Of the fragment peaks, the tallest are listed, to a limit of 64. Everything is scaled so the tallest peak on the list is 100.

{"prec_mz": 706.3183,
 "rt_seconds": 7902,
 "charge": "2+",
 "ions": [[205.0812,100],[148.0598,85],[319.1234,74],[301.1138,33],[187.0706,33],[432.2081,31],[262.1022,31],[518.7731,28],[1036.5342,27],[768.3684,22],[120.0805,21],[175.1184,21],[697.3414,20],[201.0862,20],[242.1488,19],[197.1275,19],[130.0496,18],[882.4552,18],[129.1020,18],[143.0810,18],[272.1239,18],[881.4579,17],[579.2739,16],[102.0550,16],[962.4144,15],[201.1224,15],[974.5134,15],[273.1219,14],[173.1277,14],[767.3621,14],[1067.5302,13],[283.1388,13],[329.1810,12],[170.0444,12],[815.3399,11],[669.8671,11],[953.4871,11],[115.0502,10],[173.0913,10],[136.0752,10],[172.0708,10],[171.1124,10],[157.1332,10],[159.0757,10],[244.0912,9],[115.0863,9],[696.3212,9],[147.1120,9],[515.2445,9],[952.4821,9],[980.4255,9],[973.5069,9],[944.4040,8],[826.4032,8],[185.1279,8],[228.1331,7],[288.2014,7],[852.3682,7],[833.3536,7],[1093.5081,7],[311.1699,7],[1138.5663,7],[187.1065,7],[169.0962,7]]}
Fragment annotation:
y1 +E 148.0598
y2 +G 205.0812
y3 +G 262.1022
y4 +G 319.1234
y5 +I 432.2081
y6 +F 579.2739
b2 +AA 143.0810
b3 +V 242.1488
b4 +S 329.1810
b6 +AD 515.2445
b10 833.3536
b11 +F 980.4255
b12 +I 1093.5081
y1-H2O 130.0496
y2-H2O 187.0706
y3-H2O 244.0912
y4-H2O 301.1138
b4-H2O 311.1699
b11-H2O 962.4144
a2 115.0863
internal GG 115.0502
internal SA 159.0757
internal VS-H2O 169.0962
internal AV 171.1124
internal GGG 172.0708
internal VS 187.1065
internal IGG 228.1331
imm. E 102.0550
imm. F 120.0805
Leading candidate: AAVSADSSGSFIGGGE
How sure: almost certain, 99%
PTMs: none
Molecular formula: C58H90N16O25
Monoisotopic mass: 1410.6263 Da
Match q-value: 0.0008
Peptide ends: one end was not made by the enzyme
Residues whose order the peaks leave open: A5-D6, S7-S10

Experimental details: The sample: organism: Synechococcus; treatment: cyanophage infection. Protein digestion was performed with trypsin. Acquired on Q Exactive with HCD.